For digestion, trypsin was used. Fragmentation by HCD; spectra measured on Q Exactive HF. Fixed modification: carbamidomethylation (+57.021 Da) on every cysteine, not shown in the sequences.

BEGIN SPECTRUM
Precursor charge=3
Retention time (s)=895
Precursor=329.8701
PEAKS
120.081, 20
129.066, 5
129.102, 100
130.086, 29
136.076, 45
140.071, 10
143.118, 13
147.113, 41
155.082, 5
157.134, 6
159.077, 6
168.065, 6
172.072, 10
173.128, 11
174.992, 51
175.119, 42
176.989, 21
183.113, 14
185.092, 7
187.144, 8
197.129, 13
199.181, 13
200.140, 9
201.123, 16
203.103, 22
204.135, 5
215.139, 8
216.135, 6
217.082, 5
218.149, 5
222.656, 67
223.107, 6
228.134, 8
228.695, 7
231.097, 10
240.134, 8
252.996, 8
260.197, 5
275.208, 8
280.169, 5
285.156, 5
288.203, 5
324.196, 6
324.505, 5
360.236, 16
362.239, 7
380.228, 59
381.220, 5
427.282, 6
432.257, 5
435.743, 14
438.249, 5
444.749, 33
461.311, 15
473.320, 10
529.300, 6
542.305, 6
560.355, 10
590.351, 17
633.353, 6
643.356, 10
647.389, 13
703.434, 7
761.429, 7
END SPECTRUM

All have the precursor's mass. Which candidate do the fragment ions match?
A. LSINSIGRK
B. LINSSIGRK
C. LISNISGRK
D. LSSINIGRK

Option B. How many b and y ions match? 5 for A, 8 for B, 5 for C and 4 for D.

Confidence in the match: high
Identified fragments:
* 147.113 = y1 +K
* 360.236 = y3 +GR
* 473.320 = y4 +I
* 560.355 = y5 +S
* 647.389 = y6 +S
* 324.196 = y6^2+
* 761.429 = y7 +N
* 381.220 = y7^2+
* 129.102 = y1-H2O
* 130.086 = y1-NH3
* 199.181 = a2